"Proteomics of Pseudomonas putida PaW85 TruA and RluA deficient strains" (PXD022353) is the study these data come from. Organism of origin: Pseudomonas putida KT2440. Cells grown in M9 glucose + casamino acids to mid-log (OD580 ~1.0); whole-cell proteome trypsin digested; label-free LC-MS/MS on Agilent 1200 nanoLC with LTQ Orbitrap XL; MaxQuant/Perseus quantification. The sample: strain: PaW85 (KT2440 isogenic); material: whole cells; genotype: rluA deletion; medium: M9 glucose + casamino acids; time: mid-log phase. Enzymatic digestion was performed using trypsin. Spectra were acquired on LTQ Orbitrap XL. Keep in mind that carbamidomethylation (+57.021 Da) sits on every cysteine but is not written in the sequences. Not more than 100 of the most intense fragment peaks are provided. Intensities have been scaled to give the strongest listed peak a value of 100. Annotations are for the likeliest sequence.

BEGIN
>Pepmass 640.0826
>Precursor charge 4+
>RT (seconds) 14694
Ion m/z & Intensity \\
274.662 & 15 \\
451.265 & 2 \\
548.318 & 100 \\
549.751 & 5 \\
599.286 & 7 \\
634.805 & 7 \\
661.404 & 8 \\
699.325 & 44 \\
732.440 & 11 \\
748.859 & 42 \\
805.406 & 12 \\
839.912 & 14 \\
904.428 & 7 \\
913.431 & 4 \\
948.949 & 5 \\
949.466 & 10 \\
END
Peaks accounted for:
451.265 → y3+ +YIR
548.318 → y4+ +P
274.662 → y4++
661.404 → y5+ +L
732.440 → y6+ +A
549.751 → b10++
599.286 → b11++ +V
634.805 → b12++ +A
699.325 → b13++ +E
748.859 → b14++ +V
805.406 → b15++ +L
913.431 → b17++ +SE
948.949 → b18++ +A
839.912 → b16-H2O++
904.428 → b17-H2O++
ID: MTLDRDAASHVAEVLSEALPYIR, fairly confident
Modifications: none | Calculated monoisotopic mass: 2556.3006 Da | Share of listed intensity explained: 97% | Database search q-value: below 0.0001 | Residues the ladder does not order: M1-H10, S16-E17, Y21-R23